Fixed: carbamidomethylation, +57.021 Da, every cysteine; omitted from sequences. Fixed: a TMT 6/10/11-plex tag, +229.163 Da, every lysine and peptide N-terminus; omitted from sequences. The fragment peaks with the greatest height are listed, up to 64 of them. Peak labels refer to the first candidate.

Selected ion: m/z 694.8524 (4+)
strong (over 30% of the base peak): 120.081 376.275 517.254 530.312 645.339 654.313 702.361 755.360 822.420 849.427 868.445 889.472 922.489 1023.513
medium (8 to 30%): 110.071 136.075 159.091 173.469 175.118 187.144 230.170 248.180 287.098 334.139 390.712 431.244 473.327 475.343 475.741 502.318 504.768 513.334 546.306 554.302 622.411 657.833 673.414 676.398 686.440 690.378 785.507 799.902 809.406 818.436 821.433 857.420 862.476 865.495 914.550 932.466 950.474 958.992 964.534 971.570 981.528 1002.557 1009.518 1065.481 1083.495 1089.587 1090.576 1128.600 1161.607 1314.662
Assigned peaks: F immonium (120.081) | b6 (702.361) | y4 (517.254) | y7 (868.445) | y6 (755.360) | b4 (530.312) | b7 (849.427) | y5 (654.313) | b5 (645.339) | b8-H2O (932.466) | b3 (431.244) | y8 (981.528) | a7 (821.433) | y11 (1314.662) | y9 (1128.600) | y11^2 (657.833) | b8 (950.474) | tag ion (230.170) | H immonium (110.071) | y15^2 (857.420) | internal DNG (287.098) | y1 (175.118) | internal GEF (334.139) | a4 (502.318) | y14^2 (799.902)
Ranked matches:
  GGSVN[+0.9840]GFTLDNGLGEFILTHPNMR | firm, 99%
Molecular formula: C119[13C]4H191N32[15N]O38S
Precursor mass error: -1.7 ppm
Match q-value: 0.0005
From protein: Fructose-1,6-bisphosphatase (CTHT_0042460, G0SAJ0)
Residues: 189-212
Protein's organism: Chaetomium thermophilum
Observed mass: 2775.380 Da
Residues whose order the peaks leave open: G1-S3, N11-L13, G14-E15, P21-M23

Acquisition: The sample was obtained from Thermochaetoides thermophila. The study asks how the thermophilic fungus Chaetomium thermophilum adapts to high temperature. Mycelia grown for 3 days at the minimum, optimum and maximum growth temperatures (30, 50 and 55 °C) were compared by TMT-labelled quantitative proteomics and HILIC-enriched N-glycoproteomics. The enzyme used for digestion was trypsin. The instrument in this experiment was Q Exactive Plus; ions were fragmented by HCD.